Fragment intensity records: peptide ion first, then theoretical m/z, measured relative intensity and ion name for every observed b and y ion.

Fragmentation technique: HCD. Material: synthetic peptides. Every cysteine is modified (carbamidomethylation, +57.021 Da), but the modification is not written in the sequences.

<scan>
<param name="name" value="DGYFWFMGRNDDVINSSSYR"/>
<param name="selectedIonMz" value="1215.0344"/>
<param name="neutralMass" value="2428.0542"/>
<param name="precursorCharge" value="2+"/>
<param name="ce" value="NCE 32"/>
<m_z>175.119 336.119 338.182 425.214 483.187 512.246 599.278 669.267 713.321 816.335 826.405 880.905 925.474 1040.501 1155.528 1157.521 1269.571 1274.541 1389.568 1504.595</m_z>
<rel_int>348 337 88 43 152 100 184 110 204 43 147 38 999 539 45 194 99 40 223 188</rel_int>
<annotation>"y1" "b3" "y2" "y3" "b4" "y4" "y5" "b5" "y6" "b6" "y7" "y15++" "y8" "y9" "y10" "y19++" "y11" "b10" "b11" "b12"</annotation>
</scan>

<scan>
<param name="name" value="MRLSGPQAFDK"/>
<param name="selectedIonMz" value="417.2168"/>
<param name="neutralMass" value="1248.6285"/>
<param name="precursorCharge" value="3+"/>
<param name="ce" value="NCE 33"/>
<m_z>147.113 201.120 262.140 288.149 321.673 353.182 385.703 401.233 409.208 480.245 488.265 545.286 608.304 642.339 705.357 770.398</m_z>
<rel_int>255 104 279 94 26 58 6 33 163 261 84 999 57 16 20 33</rel_int>
<annotation>"y1" "b3++" "y2" "b2" "b6++" "y6++" "b7++" "b3" "y3" "y4" "b4" "b5" "y5" "b6" "y6" "b7"</annotation>
</scan>

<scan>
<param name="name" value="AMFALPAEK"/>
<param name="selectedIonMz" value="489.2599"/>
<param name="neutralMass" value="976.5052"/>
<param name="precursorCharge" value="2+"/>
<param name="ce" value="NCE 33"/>
<m_z>147.113 203.085 222.626 276.155 279.168 347.193 350.153 388.221 421.190 444.245 453.741 557.329 628.366 775.435 906.475</m_z>
<rel_int>34 168 2 94 10 59 80 16 19 999 3 232 279 362 7</rel_int>
<annotation>"y1" "b2" "y4++" "y2" "y5++" "y3" "b3" "y7++" "b4" "y4" "y8++" "y5" "y6" "y7" "y8"</annotation>
</scan>

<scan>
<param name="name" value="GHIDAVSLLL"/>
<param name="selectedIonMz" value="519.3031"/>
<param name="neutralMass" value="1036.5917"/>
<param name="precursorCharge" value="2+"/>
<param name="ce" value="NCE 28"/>
<m_z>132.102 195.088 245.186 308.172 340.672 397.214 423.199 494.236 593.304 680.336 793.420 906.504</m_z>
<rel_int>350 120 462 150 56 14 112 338 525 999 848 160</rel_int>
<annotation>"y1" "b2" "y2" "b3" "b7++" "b8++" "b4" "b5" "b6" "b7" "b8" "b9"</annotation>
</scan>

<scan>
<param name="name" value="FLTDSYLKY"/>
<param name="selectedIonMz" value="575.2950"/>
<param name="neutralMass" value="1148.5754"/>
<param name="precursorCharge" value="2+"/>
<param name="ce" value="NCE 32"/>
<m_z>182.081 261.160 310.176 362.207 423.260 477.234 484.758 564.266 586.324 673.356 727.330 788.383 889.430 968.509 1002.514</m_z>
<rel_int>150 464 700 60 186 12 10 16 62 223 27 187 999 8 175</rel_int>
<annotation>"y1" "b2" "y2" "b3" "y3" "b4" "b8++" "b5" "y4" "y5" "b6" "y6" "y7" "b8" "y8"</annotation>
</scan>

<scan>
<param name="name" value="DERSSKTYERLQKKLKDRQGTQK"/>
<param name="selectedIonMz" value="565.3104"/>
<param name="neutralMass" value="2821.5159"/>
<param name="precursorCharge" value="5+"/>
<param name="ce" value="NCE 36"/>
<m_z>147.113 201.093 245.077 275.171 352.172 358.540 359.204 376.219 401.178 401.239 402.696 416.717 418.202 433.241 443.937 480.765 484.228 488.210 498.583 537.307 541.281 561.299 575.242 576.352 583.980 601.354 619.366 621.674 664.373 673.720 683.341 702.715 703.337 707.403 717.400 747.371 811.418 816.442 832.427 850.125 875.466 960.522 1073.606</m_z>
<rel_int>914 35 190 66 91 23 285 47 230 97 437 93 39 52 21 228 28 189 23 599 151 52 709 115 303 343 372 266 178 947 86 130 735 999 75 156 358 70 171 78 110 98 74</rel_int>
<annotation>"y1" "b3++" "b2" "y2" "b6++" "y9+++" "y6++" "y3" "b3" "y10+++" "b7++" "y7++" "b10+++" "y4" "y11+++" "y8++" "b8++" "b4" "b12+++" "y9++" "b13+++" "y5" "b5" "y14+++" "b14+++" "y10++" "y15+++" "b15+++" "b16+++" "y16+++" "b11++" "b17+++" "b6" "y17+++" "y6" "b12++" "b13++" "b20+++" "y7" "b21+++" "b14++" "y8" "y9"</annotation>
</scan>

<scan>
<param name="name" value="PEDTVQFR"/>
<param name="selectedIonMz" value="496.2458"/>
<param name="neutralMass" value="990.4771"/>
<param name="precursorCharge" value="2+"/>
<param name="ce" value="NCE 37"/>
<m_z>175.119 227.103 322.187 342.130 450.246 549.314 650.362 765.389 894.432</m_z>
<rel_int>660 520 92 188 213 138 480 710 999</rel_int>
<annotation>"y1" "b2" "y2" "b3" "y3" "y4" "y5" "y6" "y7"</annotation>
</scan>